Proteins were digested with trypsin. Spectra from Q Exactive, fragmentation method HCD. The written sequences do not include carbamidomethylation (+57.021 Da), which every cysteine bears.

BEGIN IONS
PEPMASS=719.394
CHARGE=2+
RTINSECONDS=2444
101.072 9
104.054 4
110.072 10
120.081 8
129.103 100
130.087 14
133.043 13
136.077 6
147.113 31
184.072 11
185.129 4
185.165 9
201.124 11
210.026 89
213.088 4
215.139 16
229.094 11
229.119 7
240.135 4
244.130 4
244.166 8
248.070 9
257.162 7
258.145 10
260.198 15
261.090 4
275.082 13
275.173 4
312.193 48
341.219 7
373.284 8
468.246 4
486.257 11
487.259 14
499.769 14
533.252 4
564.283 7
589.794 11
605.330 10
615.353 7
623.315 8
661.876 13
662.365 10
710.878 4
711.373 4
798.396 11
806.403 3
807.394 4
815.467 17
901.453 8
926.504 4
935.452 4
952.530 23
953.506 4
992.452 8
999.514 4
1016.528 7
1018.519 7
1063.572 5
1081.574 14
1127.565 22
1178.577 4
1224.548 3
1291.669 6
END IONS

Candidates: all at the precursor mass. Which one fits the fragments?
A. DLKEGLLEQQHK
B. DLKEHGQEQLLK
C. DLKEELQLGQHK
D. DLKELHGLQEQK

The answer is B.

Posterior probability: 99%
Fragment ions:
* 129.103 = y(1)-H2O
* 147.113 = y(1)
* 952.530 = y(8)
* 815.467 = y(7)
* 260.198 = y(2)
* 130.087 = y(1)-NH3
* 1081.574 = y(9)
* 661.876 = y(11) 2+
* 486.257 = b(4)
* 589.794 = b(10) 2+
* 201.124 = a(2)
* 605.330 = y(10) 2+
* 110.072 = H immonium
* 101.072 = Q immonium
* 623.315 = b(5)
* 373.284 = y(3)
* 229.119 = b(2)
* 1291.669 = b(11)
* 1178.577 = b(10)
* 711.373 = precursor-NH3 2+ M+1
* 533.252 = b(9) 2+
* 710.878 = precursor-NH3 2+
* 468.246 = b(4)-H2O